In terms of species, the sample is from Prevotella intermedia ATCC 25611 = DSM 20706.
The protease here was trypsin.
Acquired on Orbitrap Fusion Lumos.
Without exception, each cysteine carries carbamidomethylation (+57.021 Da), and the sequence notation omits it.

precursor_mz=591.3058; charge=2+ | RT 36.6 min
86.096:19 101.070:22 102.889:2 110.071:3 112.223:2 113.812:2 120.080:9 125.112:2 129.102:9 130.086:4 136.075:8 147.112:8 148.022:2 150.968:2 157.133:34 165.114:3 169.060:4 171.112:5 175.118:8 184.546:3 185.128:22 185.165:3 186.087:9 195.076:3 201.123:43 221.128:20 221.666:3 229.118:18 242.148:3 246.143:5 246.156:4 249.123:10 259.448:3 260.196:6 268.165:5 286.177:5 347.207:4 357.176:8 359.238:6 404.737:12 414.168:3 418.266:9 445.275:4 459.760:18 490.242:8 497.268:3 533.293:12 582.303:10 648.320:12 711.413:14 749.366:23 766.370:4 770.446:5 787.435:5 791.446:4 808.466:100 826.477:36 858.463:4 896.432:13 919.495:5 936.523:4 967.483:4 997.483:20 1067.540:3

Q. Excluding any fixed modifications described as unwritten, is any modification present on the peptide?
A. Yes. Modification(s): deamidation on N6.

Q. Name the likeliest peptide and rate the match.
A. ALTFTN[Deamidated]DGTLK
Confidence in the match: 99%

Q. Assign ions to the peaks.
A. [(147.112, "y1 +K"), (260.196, "y2 +L"), (418.266, "y4 +GT"), (533.293, "y5 +D"), (648.320, "y6 +N[Deamidated]"), (749.366, "y7 +T"), (896.432, "y8 +F"), (997.483, "y9 +T"), (185.128, "b2 +AL"), (286.177, "b3 +T"), (129.102, "y1-H2O"), (130.086, "y1-NH3"), (490.242, "y9-H2O++"), (268.165, "b3-H2O"), (157.133, "a2"), (582.303, "p-H2O++"), (86.096, "L/I immonium"), (120.080, "F immonium")]

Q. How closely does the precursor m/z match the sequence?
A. Using the theoretical m/z of 591.3061, one obtains an error of -0.4 ppm.